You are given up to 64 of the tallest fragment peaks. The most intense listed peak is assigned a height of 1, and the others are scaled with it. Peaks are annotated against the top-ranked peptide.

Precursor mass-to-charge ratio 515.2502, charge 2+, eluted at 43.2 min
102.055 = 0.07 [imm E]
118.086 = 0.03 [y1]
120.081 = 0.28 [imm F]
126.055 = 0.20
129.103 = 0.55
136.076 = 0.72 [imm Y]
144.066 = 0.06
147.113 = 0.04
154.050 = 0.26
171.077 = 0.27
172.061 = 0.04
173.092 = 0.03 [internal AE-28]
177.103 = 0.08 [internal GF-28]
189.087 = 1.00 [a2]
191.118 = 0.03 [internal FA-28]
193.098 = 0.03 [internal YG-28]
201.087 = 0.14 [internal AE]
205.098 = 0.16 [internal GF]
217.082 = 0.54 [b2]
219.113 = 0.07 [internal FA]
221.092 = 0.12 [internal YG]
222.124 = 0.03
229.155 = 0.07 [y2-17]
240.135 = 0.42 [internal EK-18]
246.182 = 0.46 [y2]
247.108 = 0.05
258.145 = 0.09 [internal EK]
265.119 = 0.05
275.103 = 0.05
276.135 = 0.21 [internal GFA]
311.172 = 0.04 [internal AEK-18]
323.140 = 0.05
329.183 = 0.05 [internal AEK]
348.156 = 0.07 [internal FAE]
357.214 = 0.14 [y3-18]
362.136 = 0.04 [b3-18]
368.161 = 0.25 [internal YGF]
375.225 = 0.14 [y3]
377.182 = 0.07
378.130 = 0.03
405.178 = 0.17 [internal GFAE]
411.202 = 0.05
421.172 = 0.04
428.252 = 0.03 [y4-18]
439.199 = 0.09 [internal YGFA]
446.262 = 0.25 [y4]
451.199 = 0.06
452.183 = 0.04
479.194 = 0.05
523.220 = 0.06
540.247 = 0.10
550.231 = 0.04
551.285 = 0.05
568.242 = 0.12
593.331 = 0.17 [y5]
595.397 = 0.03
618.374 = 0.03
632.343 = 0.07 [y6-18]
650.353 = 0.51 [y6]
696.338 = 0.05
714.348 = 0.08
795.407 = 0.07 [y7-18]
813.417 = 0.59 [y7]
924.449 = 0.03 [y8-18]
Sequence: SEYGFAEKV (confident)
Mods: none
Elemental formula: C47H68N10O16
Backbone bonds with an ion: 7 of 8
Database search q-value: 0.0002
Precursor neutral mass: 1028.486 Da
Order taken from the database: S1-E2

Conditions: Sample source (organism): Homo sapiens. These are peptides measured without any protease digest. For these measurements the instrument was Orbitrap Fusion.